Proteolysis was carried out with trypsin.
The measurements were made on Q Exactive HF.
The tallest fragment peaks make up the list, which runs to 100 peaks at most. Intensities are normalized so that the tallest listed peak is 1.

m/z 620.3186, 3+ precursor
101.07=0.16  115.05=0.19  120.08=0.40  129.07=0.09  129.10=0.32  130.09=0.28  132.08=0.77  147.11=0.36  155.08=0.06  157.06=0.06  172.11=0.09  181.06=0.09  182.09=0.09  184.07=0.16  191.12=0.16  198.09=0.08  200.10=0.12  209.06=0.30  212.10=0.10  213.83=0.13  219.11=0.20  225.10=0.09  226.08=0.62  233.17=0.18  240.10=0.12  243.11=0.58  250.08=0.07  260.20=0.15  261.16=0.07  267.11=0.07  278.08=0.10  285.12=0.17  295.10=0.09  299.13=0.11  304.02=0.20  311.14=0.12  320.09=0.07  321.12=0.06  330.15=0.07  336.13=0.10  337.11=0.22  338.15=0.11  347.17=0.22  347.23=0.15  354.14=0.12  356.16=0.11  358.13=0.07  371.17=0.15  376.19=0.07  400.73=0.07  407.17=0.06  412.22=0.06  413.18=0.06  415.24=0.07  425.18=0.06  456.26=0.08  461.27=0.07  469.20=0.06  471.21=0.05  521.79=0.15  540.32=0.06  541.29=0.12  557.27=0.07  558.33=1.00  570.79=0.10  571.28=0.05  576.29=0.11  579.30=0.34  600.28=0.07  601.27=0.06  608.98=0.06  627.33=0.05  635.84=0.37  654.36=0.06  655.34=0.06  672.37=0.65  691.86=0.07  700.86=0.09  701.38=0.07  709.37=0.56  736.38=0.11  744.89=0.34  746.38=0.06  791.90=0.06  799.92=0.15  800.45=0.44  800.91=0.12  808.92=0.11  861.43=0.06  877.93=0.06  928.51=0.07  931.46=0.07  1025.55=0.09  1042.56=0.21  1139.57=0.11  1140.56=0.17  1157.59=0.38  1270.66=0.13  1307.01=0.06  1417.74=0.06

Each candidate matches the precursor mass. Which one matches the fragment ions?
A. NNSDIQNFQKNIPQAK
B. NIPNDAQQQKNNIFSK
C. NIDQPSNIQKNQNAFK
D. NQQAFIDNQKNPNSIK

D, sequence NQQAFIDNQKNPNSIK. Matched b and y ions: 1 for A, 1 for B, 2 for C and 21 for D.

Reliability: secure, 99%
Interpreted peaks: {"y1": 147.11, "y2": 260.20, "y3": 347.23, "y4": 461.27, "y5": 558.33, "y6": 672.37, "y7": 800.45, "y7^2+": 400.73, "y8": 928.51, "y9": 1042.56, "y9^2+": 521.79, "y10": 1157.59, "y10^2+": 579.30, "y11": 1270.66, "y11^2+": 635.84, "y12": 1417.74, "y12^2+": 709.37, "y13^2+": 744.89, "y14^2+": 808.92, "b2": 243.11, "b3": 371.17, "y1-H2O": 129.10, "y1-NH3": 130.09, "y5-H2O": 540.32, "y5-NH3": 541.29, "y6-H2O": 654.36, "y6-NH3": 655.34, "y8-NH3^2+": 456.26, "y10-H2O": 1139.57, "y10-NH3": 1140.56, "y10-NH3^2+": 570.79, "y11-NH3^2+": 627.33, "y12-NH3^2+": 700.86, "y13-NH3^2+": 736.38, "y14-H2O^2+": 799.92, "b2-H2O": 225.10, "b2-NH3": 226.08, "b3-NH3": 354.14, "b4-NH3": 425.18, "QA-CO internal": 172.11, "AF-CO internal": 191.12, "QA internal": 200.10, "NP internal": 212.10, "AF internal": 219.11, "FI-CO internal": 233.17, "FI internal": 261.16, "PNS internal": 299.13, "QAF internal": 347.17, "DNQ internal": 358.13, "FID internal": 376.19, "PNSI internal": 412.22, "NPNS internal": 413.18, "Imm-Q": 101.07, "Imm-F": 120.08}